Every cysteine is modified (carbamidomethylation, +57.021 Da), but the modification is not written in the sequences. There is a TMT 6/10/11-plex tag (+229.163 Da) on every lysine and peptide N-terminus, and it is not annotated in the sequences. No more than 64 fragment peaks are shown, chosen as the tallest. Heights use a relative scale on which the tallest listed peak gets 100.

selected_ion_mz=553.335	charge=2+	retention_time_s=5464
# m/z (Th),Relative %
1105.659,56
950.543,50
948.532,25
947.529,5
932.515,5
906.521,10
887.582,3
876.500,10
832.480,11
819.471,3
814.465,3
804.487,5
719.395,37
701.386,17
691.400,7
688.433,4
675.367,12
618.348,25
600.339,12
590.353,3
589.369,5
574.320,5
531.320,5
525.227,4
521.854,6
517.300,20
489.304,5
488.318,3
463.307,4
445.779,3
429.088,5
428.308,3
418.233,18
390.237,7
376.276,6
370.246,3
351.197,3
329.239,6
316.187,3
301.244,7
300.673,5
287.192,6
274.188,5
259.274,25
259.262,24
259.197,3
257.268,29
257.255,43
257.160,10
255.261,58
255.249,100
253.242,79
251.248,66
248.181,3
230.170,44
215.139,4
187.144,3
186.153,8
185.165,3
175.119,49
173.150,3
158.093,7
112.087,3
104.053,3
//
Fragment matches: 104.053 is imm M, 112.087 is imm R-NH3, 158.093 is y1-NH3+, 175.119 is y1+, 230.170 is whole tag, 257.160 is y2-NH3+, 259.197 is a1+, 274.188 is y2+, 287.192 is b1+, 316.187 is int. TTL, 370.246 is y3-NH3+, 390.237 is a2+, 418.233 is b2+, 488.318 is y4+, 489.304 is a3+, 517.300 is b3+, 589.369 is y5+, 590.353 is a4+, 600.339 is b4-H2O+, 618.348 is b4+, 688.433 is y6+, 691.400 is a5+, 701.386 is b5-H2O+, 719.395 is b5+, 804.487 is a6+, 814.465 is b6-H2O+, 819.471 is y7+, 832.480 is b6+, 1105.659 is p+
Candidate: GMVTTLVR 99%
Theoretical neutral mass: 1104.6528 Da | Matched intensity: 38% | Bond coverage: 7 of 7 | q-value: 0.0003 | From protein: Mitochondrial basic amino acids transporter (A0A3Q2D4B2) | Taxon: Cyprinodon variegatus | Observed mass: 1104.655 Da

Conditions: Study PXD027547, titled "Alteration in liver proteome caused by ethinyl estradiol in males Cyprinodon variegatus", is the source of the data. In terms of species, the sample is from Cyprinodon variegatus. Experimental condition: run type: fraction series; material: liver; sex: male; TMT mix: 5 ethinyl estradiol 100 ng/L pools and 5 solvent control (DMSO) pools; time: 7 days exposure. Proteins were subjected to digestion with trypsin. These spectra were measured on LTQ Orbitrap Elite.